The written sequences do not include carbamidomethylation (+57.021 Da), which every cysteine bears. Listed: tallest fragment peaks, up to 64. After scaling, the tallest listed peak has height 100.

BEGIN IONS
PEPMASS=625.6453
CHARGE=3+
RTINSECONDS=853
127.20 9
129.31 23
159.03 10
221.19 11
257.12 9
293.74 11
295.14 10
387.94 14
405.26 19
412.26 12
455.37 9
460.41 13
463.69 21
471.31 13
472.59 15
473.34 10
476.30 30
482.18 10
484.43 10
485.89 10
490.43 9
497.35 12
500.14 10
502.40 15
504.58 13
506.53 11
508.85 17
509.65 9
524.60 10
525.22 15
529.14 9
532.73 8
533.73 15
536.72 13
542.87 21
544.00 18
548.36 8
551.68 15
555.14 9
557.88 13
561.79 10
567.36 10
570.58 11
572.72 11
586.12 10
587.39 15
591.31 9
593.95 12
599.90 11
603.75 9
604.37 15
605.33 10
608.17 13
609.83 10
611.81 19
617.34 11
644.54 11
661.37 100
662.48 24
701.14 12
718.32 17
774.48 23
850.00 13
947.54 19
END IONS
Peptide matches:
- ASSQTKDPDK[Carbamyl]IGQAGNSK: likely, 65%
- ASSQTK[Carbamyl]DPDKIGQAGNSK: long shot, 20%
The site of the modification is ambiguous.
From protein: Uncharacterized protein (BK022_24935, A0A1S1P242)
Protein positions: 31-48
Protein's organism: Methylorubrum extorquens
Neutral mass: 1873.914 Da
Assignments for the first candidate:
ion	m/z
b2	159.03
y8 2+	387.94
y4	405.26
y5	476.30
y6	604.37
y7	661.37
y7 13C	662.48
y13 2+	701.14
b7	718.32
y8	774.48

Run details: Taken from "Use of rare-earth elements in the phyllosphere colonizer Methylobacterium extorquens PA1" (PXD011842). The biological source of the sample is Methylorubrum extorquens PA1. Experimental condition: strain: PA1; material: bacterial cells. Protease: trypsin. MS instrument: Orbitrap Fusion | fragmentation: HCD. MS2 resolution: low (0.5 m/z tolerance).